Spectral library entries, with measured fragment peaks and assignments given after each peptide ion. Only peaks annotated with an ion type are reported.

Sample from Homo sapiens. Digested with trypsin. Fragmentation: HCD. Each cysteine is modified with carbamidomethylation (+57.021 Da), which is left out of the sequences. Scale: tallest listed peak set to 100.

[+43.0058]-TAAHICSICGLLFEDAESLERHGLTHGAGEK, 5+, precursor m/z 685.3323
249.1232 <18> int FE-CO
261.1595 <11> int LF
277.1183 <13> int FE
284.1969 <9> int GLL
331.1434 <54> int ICG
392.1452 <10> int FED
424.1934 <21> b4
435.2229 <8> y9++
440.2125 <8> b8-H2O++
461.2336 <16> y5
537.2780 <22> b5
581.8068 <13> y11++
598.2969 <10> y6
602.9641 <11> y17+++
645.9780 <20> y18+++
695.0004 <61> y19+++
697.3080 <29> b6
699.3433 <14> y7
732.6949 <31> y20+++
746.3878 <28> y14++
766.3310 <46> b7-H2O
770.3922 <8> y21+++
784.3414 <70> b7
789.4021 <27> y22+++
802.3906 <9> y15-NH3++
810.9077 <21> y15++
842.7417 <15> y23+++
846.4266 <37> y16++
869.4441 <18> y9
879.4166 <37> b8-H2O
895.4292 <15> y17-NH3++
897.4238 <29> b8
903.9413 <74> y17++
959.4584 <14> y18-H2O++
959.9617 <20> y18-H2O++ isotope
968.4620 <80> y18++
1033.4816 <8> y19-NH3++
1041.9985 <100> y19++
1057.4514 <9> b9
1098.5405 <45> y20++
1114.4762 <56> b10
1227.5588 <21> b11
Reliability: near certain